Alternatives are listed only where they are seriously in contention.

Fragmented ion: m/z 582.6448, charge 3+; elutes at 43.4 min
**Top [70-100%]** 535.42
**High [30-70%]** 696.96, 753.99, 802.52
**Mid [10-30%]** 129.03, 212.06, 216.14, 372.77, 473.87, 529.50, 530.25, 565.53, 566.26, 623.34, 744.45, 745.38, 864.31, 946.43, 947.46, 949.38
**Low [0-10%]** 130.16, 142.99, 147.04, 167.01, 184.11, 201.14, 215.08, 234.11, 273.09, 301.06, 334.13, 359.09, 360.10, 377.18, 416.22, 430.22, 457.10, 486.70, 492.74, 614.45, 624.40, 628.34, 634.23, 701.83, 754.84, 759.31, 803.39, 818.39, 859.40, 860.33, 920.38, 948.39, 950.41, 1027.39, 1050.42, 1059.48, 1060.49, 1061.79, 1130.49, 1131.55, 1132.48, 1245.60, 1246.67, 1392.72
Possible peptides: {"AAPNFDALSDAEKLRK": 0.99}
Molecular formula: C76H124N22O25; Theoretical neutral mass: 1744.9108 Da; Precursor error: +1.0 ppm; Intensity explained: 61%; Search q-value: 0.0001; Observed mass: 1744.913 Da
Explained peaks:
ion	m/z
y1	147.04
y3	416.22
y6	744.45
y6++	372.77
y7	859.40
y7++	430.22
y8	946.43
y8++	473.87
y9	1059.48
y10	1130.49
y10++	565.53
y11	1245.60
y11++	623.34
y12	1392.72
y12++	696.96
y13++	753.99
y14++	802.52
y14+++	535.42
b2	142.99
y1-H2O	129.03
y11-H2O++	614.45
b10-H2O++	492.74
a3	212.06
y8 iso1	947.46
y10 iso1	1131.55
y11 iso1	1246.67

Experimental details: The sample analysed here came from Xenopus laevis. The sample: material: egg extract; extract: biotinylated H3.3 N-terminal tail peptide pull-down, streptavidin beads. Peptides were produced with trypsin as the protease. The spectra come from Orbitrap Fusion, and fragmentation was by HCD. Fragment tolerance: 0.5 m/z.